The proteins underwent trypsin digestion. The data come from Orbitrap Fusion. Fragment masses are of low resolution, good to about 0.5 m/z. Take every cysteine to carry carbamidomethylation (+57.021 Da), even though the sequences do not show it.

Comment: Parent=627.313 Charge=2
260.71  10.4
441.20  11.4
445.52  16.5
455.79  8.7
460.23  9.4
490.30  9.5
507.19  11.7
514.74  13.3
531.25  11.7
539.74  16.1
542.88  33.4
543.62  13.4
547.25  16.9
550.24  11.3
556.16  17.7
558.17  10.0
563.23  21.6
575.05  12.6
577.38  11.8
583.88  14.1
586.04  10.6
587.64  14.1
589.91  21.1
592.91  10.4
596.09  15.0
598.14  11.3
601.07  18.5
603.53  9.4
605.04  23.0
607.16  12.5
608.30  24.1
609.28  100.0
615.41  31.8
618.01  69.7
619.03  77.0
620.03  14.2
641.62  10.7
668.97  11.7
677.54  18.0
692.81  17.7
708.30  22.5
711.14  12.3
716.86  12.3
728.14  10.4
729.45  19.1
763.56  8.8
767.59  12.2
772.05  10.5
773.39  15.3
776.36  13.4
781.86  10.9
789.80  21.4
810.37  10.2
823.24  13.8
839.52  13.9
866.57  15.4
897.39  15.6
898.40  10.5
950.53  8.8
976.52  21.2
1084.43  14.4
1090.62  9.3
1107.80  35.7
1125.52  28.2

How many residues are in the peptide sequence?
Residues: 11.

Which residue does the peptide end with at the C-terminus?
That is lysine (K).

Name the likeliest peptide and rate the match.
  KSAQFDVEAMK [99%]

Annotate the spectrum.
577.38 y5+; 618.01 precursor-H2O++; 677.54 b6+; 839.52 y7+; 976.52 b9+; 1090.62 b10-NH3+; 1107.80 b10+; 1125.52 y10+

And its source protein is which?
Acyl-coenzyme A oxidase (KP509_02G041400, A0A8T2VC69), residues 11 to 21; the same sequence is also encoded elsewhere (other genes: 1).

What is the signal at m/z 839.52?
That's y7+ at m/z 839.52, in other words the last 7 residues (FDVEAMK), charge 1+.